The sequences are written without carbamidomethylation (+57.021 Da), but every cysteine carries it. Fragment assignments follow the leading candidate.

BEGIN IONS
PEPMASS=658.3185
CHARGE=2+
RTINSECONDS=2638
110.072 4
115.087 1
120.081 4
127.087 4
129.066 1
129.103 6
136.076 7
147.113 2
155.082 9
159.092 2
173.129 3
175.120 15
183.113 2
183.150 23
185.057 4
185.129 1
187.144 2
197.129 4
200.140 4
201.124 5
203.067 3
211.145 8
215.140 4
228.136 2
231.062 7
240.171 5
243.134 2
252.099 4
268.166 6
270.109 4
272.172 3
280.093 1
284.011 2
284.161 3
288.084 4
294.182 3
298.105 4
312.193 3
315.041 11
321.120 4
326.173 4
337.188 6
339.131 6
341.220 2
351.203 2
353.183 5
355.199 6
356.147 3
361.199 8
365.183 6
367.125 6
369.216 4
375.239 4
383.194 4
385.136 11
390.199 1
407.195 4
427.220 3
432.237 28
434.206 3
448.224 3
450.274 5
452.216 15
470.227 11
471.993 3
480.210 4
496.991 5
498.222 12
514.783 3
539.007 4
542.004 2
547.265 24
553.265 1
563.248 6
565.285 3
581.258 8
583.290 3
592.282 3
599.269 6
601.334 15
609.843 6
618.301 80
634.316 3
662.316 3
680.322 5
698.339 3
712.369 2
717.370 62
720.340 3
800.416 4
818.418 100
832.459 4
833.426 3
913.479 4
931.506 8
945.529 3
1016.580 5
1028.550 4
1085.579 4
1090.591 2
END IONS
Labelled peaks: y7+ (818.418); y5+ (618.301); y6+ (717.370); y3+ (432.237); y4+ (547.265); internal-PI-CO (183.150); y1+ (175.120); b5+ (498.222); b4+ (385.136); a5+ (470.227); internal-GP (155.082); b6-H2O+ (581.258); y2+ (361.199); y8+ (931.506); internal-PI (211.145); b2+ (231.062); internal-GPI (268.166); b6+ (599.269); b4-H2O+ (367.125); b7-H2O+ (680.322); internal-TV (201.124); b5-H2O+ (480.210); y9+ (1028.550); b3+ (288.084); internal-GP-CO (127.087); internal-IT (215.140); internal-DGP (270.109); y10+ (1085.579); internal-IT-H2O (197.129); internal-DGPI (383.194); internal-GPIT (369.216); internal-PIT (312.193); y9++ (514.783); internal-TV-CO (173.129); internal-PIT-H2O (294.182); b7+ (698.339); a2+ (203.067); internal-TV-H2O (183.113); internal-IT-CO (187.144); immonium W (159.092)
ID: DDGPITVADAWR (99%)
Calculated mass: 1314.6204 Da; Cleavages seen: 10 of 11; Source protein: E3 ubiquitin-protein ligase RNF19B (RNF19B, Q6ZMZ0); Residues: 463-474; Taxon: Homo sapiens; Residues whose order the peaks leave open: none

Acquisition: organism=Homo sapiens. For these spectra the fragmentation method was HCD.